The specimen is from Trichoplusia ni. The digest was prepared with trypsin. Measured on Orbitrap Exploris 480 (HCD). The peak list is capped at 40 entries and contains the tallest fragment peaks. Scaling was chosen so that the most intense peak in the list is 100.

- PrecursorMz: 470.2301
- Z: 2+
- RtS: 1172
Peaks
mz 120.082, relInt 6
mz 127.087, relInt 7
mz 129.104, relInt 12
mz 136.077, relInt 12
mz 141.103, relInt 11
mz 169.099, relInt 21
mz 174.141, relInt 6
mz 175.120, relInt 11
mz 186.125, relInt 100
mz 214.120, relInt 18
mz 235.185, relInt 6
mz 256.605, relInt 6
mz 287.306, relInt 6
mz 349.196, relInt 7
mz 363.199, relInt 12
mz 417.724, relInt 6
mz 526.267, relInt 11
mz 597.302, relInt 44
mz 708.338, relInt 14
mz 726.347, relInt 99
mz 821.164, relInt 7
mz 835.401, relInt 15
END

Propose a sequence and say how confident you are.
1. NVEAYTSR, 99%

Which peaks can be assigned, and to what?
Imm-Y (136.077); y1 (175.120); a2 (186.125); b2 (214.120); y3 (363.199); y4 (526.267); y5 (597.302); y6-H2O (708.338); y6 (726.347)

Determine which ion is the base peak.
The annotation at m/z 186.125 is a2, which stands for the first 2 residues (NV), charge 1+, minus CO.

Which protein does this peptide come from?
Rho-associated protein kinase let-502 (LOC113493196, A0A7E5VF05), residues 53 to 60.

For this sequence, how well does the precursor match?
By calculation the m/z is 470.2302, which means an error of -0.1 ppm.